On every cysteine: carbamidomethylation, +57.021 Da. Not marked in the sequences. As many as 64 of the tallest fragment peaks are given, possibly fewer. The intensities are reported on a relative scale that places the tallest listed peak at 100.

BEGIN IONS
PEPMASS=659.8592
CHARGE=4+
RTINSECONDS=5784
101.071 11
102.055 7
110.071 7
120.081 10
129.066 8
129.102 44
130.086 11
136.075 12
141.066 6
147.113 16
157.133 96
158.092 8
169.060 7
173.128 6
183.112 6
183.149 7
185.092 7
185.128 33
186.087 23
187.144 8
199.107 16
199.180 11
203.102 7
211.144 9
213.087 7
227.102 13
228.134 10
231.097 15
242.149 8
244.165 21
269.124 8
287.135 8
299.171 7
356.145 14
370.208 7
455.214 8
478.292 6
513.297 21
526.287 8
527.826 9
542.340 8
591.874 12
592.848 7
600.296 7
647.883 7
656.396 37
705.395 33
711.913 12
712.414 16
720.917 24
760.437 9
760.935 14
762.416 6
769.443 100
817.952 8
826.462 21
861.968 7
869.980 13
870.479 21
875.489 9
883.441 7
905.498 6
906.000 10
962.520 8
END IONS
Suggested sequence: AIGQTELNASNPEEVLQLAAQRRK
Est. probability: 99%
Modifications: none
Chemical formula: C111H190N36O38
Intensity explained: 77%
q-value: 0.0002
Protein match: Integrator complex subunit 8 (Ints8, Q80V86)
Residues: 960-983
Species: Mus musculus
Precursor neutral mass: 2635.408 Da
Order taken from the database: A1-I2, T5-E6, L16-R23
Peak identities:
y1 +K: 147.113
y9^2+: 542.340
y10^2+ +V: 591.874
y11^2+ +E: 656.396
y12^2+ +E: 720.917
y13^2+ +P: 769.443
y13^3+: 513.297
y14^2+ +N: 826.462
y15^2+ +S: 869.980
y16^2+ +A: 905.498
y17^2+ +N: 962.520
b2 +AI: 185.128
b3 +G: 242.149
b4 +Q: 370.208
b6 +TE: 600.296
y1-H2O: 129.102
y1-NH3: 130.086
y6-NH3: 712.414
y11-NH3^2+: 647.883
y12-H2O^2+: 711.913
y13-H2O^2+: 760.437
y13-NH3^2+: 760.935
y14-NH3^2+: 817.952
a2: 157.133
int. GQ-CO: 158.092
int. GQ: 186.087
int. PE-CO: 199.107
int. TE-CO: 203.102
int. TE-H2O: 213.087
int. PE: 227.102
int. LN: 228.134
int. TE: 231.097
int. GQT-H2O: 269.124
int. GQT: 287.135
int. IGQ: 299.171
int. PEE: 356.145
int. PEEV: 455.214
imm Q: 101.071
imm E: 102.055
y15^2+ 13C: 870.479
y16^2+ 13C: 906.000

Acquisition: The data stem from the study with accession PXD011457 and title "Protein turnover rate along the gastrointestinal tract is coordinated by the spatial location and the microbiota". Sample: Mus musculus. Digestion: trypsin. The spectra were recorded with HCD fragmentation.